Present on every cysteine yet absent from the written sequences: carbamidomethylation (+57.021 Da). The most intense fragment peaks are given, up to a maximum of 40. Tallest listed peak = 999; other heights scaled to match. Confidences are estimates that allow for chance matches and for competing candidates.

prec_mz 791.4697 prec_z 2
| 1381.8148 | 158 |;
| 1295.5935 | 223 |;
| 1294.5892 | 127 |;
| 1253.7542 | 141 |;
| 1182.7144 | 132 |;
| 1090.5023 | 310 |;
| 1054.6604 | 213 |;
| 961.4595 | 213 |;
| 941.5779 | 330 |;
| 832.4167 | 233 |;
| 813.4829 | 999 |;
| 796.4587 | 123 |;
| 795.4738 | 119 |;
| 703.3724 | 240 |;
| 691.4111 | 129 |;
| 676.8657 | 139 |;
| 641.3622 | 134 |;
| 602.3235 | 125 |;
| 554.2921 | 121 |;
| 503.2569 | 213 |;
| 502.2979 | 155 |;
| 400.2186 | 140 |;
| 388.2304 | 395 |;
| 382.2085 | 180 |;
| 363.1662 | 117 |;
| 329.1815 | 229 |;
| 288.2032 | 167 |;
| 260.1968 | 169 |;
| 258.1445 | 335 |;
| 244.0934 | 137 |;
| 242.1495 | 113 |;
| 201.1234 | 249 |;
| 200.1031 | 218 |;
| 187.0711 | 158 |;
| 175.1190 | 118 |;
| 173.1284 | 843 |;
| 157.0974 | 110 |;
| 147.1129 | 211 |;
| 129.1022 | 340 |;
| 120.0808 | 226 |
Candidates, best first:
1) TVGAAQLKPTLNQLK	very strong
Modified residues: none
Chemical formula: C70H124N20O21
Calculated mass: 1580.9250 Da
Precursor error: -0.1 ppm
Explained intensity: 65%
From protein: Serine/threonine-protein kinase WNK2 (WNK2, Q9Y3S1)
Protein positions: 2173-2187
Species: Homo sapiens
Order taken from the database: T1-V2, P9-L11, N12-Q13
Ions assigned: 147.1129 -> y1 +K, 260.1968 -> y2 +L, 502.2979 -> y4 +NQ, 813.4829 -> y7 +PTL, 941.5779 -> y8 +K, 1054.6604 -> y9 +L, 1182.7144 -> y10 +Q, 1253.7542 -> y11 +A, 1381.8148 -> y13 +GA, 691.4111 -> y13²⁺, 201.1234 -> b2 +TV, 258.1445 -> b3 +G, 329.1815 -> b4 +A, 400.2186 -> b5 +A, 641.3622 -> b7 +QL, 129.1022 -> y1-H2O, 795.4738 -> y7-H2O, 796.4587 -> y7-NH3, 382.2085 -> b5-H2O, 173.1284 -> a2, 157.0974 -> VG internal, 200.1031 -> AQ internal, 242.1495 -> QL internal, 554.2921 -> PTLNQ internal

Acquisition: The sample was sourced from Homo sapiens. Sample conditions: clinical group: histologically normal; time: adult; material: retina; extract: basic reversed-phase peptide fractionation; method: basic reversed-phase fractionation, LTQ Orbitrap Elite; fraction: 12. Proteolytic enzyme: trypsin. The fragments were produced by HCD.